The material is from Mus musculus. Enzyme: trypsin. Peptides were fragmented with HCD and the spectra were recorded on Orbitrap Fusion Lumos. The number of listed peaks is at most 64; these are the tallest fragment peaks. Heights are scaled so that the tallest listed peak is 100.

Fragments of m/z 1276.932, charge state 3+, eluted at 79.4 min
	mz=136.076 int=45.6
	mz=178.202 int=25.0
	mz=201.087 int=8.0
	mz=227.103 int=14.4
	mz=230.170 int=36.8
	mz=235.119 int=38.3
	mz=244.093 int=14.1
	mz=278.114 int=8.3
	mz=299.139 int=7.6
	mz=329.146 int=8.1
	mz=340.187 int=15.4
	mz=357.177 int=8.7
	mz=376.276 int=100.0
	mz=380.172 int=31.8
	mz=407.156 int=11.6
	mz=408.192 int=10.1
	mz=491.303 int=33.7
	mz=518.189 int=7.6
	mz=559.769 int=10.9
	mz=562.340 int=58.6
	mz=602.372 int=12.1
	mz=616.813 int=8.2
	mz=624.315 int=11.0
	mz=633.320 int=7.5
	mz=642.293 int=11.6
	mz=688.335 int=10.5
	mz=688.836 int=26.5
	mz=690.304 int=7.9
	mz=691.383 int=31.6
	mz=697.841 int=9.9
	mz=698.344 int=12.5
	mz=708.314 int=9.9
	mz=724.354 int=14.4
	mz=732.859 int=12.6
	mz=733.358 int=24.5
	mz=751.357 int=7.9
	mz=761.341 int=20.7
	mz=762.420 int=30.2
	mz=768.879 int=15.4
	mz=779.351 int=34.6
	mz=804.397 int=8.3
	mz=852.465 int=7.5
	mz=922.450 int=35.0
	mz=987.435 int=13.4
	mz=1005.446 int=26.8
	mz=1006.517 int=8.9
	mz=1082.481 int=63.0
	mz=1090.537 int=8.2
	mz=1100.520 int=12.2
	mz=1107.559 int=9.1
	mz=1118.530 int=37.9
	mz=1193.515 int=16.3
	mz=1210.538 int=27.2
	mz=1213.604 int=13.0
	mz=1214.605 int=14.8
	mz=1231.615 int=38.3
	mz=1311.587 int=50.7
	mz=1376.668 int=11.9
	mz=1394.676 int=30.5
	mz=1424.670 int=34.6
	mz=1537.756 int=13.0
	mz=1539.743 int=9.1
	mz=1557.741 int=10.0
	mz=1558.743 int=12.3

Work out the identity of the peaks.
y1 +K[+229.1629] 376.28 | y2 +D 491.30 | y3 +A 562.34 | y4 +E 691.38 | y5 +A 762.42 | y6 +C[+57.0215] 922.45 | y7 +C[+57.0215] 1082.48 | y8 +Q 1210.54 | y9 +T 1311.59 | y10 +L 1424.67 | y11 +I 1537.76 | b2 +HP 235.12 | b5 +YFY 708.31 | b6 +A 779.35 | b8 +PE 1005.45 | b9 +L 1118.53 | b9^2+ 559.77 | b10 +L 1231.62 | b11 +Y 1394.68 | b11^2+ 697.84 | b12 +Y 1557.74 | y8-NH3 1193.52 | b3-H2O 380.17 | b5-H2O 690.30 | b6-H2O 761.34 | b8-H2O 987.44 | b9-H2O 1100.52 | b10-H2O 1213.60 | b11-H2O 1376.67 | b11-H2O^2+ 688.84 | b12-H2O 1539.74 | a6 751.36 | a9 1090.54 | internal-AE 201.09 | internal-PE 227.10 | internal-NE 244.09 | internal-YN 278.11 | internal-AEQ 329.15 | internal-PEL 340.19 | internal-NEI 357.18 | internal-YNE 407.16 | internal-PYF 408.19 | internal-PYFYA 642.29 | imm Y 136.08 | whole tag 230.17 | b11^2+ iso1 698.34 | b10-H2O iso1 1214.61 | b12 iso1 1558.74

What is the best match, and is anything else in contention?
HPYFYAPELLYYAEQYNEILTQC[+57.0215]C[+57.0215]AEADK[+229.1629]
Est. probability: 0.99

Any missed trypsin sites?
It has none.

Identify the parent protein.
Albumin (Alb, P07724), residues 170 to 198.

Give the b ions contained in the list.
b2, b5, b6, b8, b9, b10, b11 and b12.

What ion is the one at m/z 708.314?
For m/z 708.314, the assignment is b5: the first 5 residues (HPYFY), charge 1+.